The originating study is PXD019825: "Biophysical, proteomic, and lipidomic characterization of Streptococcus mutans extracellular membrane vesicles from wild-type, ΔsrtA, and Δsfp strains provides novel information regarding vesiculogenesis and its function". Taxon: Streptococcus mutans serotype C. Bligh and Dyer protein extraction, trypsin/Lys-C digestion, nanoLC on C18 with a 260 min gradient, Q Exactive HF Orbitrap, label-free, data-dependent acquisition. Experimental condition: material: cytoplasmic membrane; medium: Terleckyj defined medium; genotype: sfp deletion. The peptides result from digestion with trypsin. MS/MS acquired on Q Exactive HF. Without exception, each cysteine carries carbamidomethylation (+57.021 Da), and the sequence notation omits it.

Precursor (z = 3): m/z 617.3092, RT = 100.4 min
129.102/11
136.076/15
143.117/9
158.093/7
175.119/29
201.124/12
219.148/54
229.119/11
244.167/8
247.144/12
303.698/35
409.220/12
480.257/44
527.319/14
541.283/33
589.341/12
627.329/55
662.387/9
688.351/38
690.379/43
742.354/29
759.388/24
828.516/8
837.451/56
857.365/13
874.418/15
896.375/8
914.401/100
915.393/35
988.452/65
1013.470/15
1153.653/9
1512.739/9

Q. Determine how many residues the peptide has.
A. Residue count: 16.

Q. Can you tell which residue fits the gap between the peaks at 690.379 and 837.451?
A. Spacing 147.072 -> phenylalanine (F), residue mass 147.068.

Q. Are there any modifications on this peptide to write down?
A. No, none.

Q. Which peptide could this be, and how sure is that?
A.
  KGDILYFVGDDFAFSR [confident]

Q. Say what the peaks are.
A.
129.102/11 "?"
136.076/15 "imm. Y"
143.117/9 "?"
158.093/7 "y1-NH3"
175.119/29 "y1"
201.124/12 "DI-CO internal"
219.148/54 "FV-CO internal"
229.119/11 "DI internal"
244.167/8 "?"
247.144/12 "FV internal"
303.698/35 "?"
409.220/12 "y3"
480.257/44 "y4"
527.319/14 "b5"
541.283/33 "?"
589.341/12 "?"
627.329/55 "y5"
662.387/9 "a6"
688.351/38 "?"
690.379/43 "b6"
742.354/29 "y6"
759.388/24 "?"
828.516/8 "?"
837.451/56 "b7"
857.365/13 "?"
874.418/15 "?"
896.375/8 "?"
914.401/100 "y8"
915.393/35 "?"
988.452/65 "?"
1013.470/15 "y9"
1153.653/9 "?"
1512.739/9 "?"

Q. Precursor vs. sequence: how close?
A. Theoretical m/z 617.3088; mass error +0.6 ppm.

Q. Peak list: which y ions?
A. y1, y3, y4, y5, y6, y8 and y9.

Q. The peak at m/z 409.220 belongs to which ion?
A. m/z: 409.220 | Ion: y3 | Description: the last 3 residues (FSR), charge 1+